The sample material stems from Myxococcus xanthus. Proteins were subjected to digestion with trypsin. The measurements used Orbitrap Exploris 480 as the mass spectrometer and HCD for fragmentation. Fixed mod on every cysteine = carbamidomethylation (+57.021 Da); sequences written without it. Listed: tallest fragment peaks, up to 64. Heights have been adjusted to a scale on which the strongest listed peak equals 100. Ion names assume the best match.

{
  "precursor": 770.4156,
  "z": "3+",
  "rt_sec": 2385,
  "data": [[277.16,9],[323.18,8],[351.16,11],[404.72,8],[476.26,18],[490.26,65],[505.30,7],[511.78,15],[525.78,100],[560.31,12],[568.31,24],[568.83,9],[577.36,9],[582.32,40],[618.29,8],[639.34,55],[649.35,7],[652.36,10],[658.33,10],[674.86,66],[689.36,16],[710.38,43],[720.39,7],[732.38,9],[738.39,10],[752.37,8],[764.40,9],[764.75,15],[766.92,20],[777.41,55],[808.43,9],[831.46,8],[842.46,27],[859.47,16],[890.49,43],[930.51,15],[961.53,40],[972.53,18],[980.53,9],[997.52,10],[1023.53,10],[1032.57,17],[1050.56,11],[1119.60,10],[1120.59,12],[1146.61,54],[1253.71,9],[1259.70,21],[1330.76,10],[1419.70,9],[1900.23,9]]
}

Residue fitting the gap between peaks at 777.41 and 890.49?
The separation is 113.08, consistent with leucine or isoleucine (L/I) at residue mass 113.08.

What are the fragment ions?
525.78 b11++ | 674.86 b14++ | 490.26 b10++ | 639.34 b13++ | 777.41 y8 | 1146.61 y12 | 710.38 b15++ | 890.49 y9 | 582.32 b12++ | 961.53 y10 | 842.46 b9 | 1259.70 y13 | 766.92 b16++ | 476.26 int. PAAVH | 1032.57 y11 | 764.75 prec-NH3+++ | 930.51 y19++ | 1050.56 b11 | 351.16 b4 | 1023.53 b22-H2O++ | 1330.76 y14 | 658.33 b7 | 764.40 prec-H2O+++ | 505.30 y5 | 720.39 y7

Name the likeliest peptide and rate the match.
- (-17.03)-QPAAVHALAHAINAALGNTGTTVK [0.99]